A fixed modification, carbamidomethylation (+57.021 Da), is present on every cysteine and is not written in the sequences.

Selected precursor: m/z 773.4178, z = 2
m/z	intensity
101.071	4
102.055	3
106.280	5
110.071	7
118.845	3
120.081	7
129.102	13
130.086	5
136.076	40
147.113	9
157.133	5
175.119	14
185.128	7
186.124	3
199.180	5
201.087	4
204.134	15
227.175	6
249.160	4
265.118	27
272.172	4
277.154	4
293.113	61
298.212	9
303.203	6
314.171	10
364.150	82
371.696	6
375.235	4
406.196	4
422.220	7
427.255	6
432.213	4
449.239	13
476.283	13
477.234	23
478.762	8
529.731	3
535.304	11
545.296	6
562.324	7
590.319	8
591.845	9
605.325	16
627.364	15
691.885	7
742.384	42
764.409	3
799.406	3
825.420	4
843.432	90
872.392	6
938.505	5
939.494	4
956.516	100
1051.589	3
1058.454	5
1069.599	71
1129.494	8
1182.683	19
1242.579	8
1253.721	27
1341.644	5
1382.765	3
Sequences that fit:
1) YEALLLTHETSIR (99%)
Modified residues: none; Elemental formula: C69H112N18O22; Calculated monoisotopic mass: 1544.8199 Da; Explained intensity: 86%; Protein: Fibrinogen gamma chain (Fgg, Q8VCM7); Residues: 121-133; Measured neutral mass: 1544.821 Da; Order taken from the database: S11-I12
Interpreted peaks: {"y8+": 956.52, "y7+": 843.43, "b3+": 364.15, "y9+": 1069.60, "b2+": 293.11, "y6+": 742.38, "Imm-Y": 136.08, "y11+": 1253.72, "a2+": 265.12, "b4+": 477.23, "y10+": 1182.68, "y5+": 605.33, "y11++": 627.36, "y1+": 175.12, "y4+": 476.28, "a4+": 449.24, "y9++": 535.30, "int EAL": 314.17, "int ALL": 298.21, "y10++": 591.85, "y8++": 478.76, "b5+": 590.32, "Imm-H": 110.07, "int AL": 185.13, "a5+": 562.32, "y12++": 691.89, "y7++": 422.22, "int EALL": 427.26, "int LL": 227.18, "y6++": 371.70, "int AL-CO": 157.13, "y8-H2O+": 938.51, "int LL-CO": 199.18, "y3+": 375.24, "int EA": 201.09, "y8-NH3+": 939.49, "y7-H2O+": 825.42, "y12+": 1382.77, "p-H2O++": 764.41, "Imm-E": 102.06, "y9-H2O+": 1051.59}

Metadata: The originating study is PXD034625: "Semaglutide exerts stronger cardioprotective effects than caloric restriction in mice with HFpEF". The sample derives from Mus musculus. The sample: material: blood plasma. Proteolysis: trypsin. How were the ions fragmented? By HCD.